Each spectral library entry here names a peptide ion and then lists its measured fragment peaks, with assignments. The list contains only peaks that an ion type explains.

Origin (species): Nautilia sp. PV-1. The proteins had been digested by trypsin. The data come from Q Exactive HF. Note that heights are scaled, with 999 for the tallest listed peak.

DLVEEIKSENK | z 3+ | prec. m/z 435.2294
129.102	333	y_1-H2O
130.086	108	y_1-NH3
147.113	191	y_1
201.123	999	a_2
229.118	290	b_2
241.082	23	internal EE-H2O
242.186	21	internal IK
259.092	21	internal EE
261.155	82	y_2
358.160	79	internal VEE
415.224	21	y_7-H2O^2
477.229	188	y_4
479.745	129	y_8-H2O^2
488.749	100	y_8^2
538.286	128	y_9^2
605.327	108	y_5
718.407	75	y_6
847.450	98	y_7
976.491	22	y_8
Reliability: 0.99

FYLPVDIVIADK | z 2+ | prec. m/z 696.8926
120.081	220	imm. F
129.102	57	y_1-H2O
130.086	20	y_1-NH3
136.076	282	imm. Y
147.112	57	y_1
169.133	110	internal PV-CO
183.149	23	internal LP-CO
197.128	69	internal PV
211.143	27	internal LP
262.139	18	y_2
283.144	999	a_2
311.139	589	b_2
312.157	123	internal PVD
328.186	55	internal VDI
333.176	54	y_3
424.221	16	b_3
425.238	182	internal LPVD
441.269	17	internal DIVI
446.260	132	y_4
485.284	174	y_9^2
524.307	218	internal PVDIV
541.826	43	y_10^2
545.329	112	y_5
637.389	100	internal PVDIVI
658.410	55	y_6
773.437	166	y_7
872.507	108	y_8
969.560	585	y_9
1082.643	130	y_10
Reliability: 0.99

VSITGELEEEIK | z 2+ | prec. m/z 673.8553
102.055	222	imm. E
129.102	384	y_1-H2O
130.086	234	y_1-NH3
147.113	302	y_1
159.113	252	a_2
173.128	244	internal SI-CO
187.107	326	b_2
187.144	101	internal IT-CO
197.128	111	internal IT-H2O
201.123	128	internal SI
215.139	313	internal IT
243.134	76	internal EL
260.197	84	y_2
282.181	251	b_3-H2O
302.169	119	internal SIT
518.282	103	y_4
647.324	95	y_5
760.407	321	y_6
889.449	84	y_7
946.473	895	y_8
1047.516	999	y_9
1160.602	231	y_10
1247.636	351	y_11
Reliability: 0.99

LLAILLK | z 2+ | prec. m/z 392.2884
129.102	118	y_1-H2O
130.086	66	y_1-NH3
147.112	231	y_1
157.133	136	internal LA-CO
185.128	327	internal LA
199.180	999	a_2
227.175	309	b_2
242.185	22	y_2-H2O
260.196	341	y_2
298.212	731	b_3
340.258	33	internal ILL
373.280	281	y_3
383.300	81	a_4
411.296	177	b_4
486.363	112	y_4
557.400	832	y_5
670.484	310	y_6
Reliability: 0.99

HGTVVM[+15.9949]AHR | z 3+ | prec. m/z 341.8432
110.072	970	imm. H
148.079	59	y_2-NH3^2
175.119	605	y_1
195.088	404	b_2
209.103	71	internal AH
278.124	70	b_3-H2O
295.151	57	y_2-NH3
296.135	485	b_3
312.177	321	y_2
320.510	449	precursor-CH4SO^3
367.208	163	a_4
377.193	358	b_4-H2O
383.214	671	y_3
395.203	999	b_4
466.250	805	y_4-CH4SO
494.273	464	b_5
530.249	304	y_4
565.319	292	y_5-CH4SO
629.318	54	y_5
664.388	65	y_6-CH4SO
Reliability: 0.99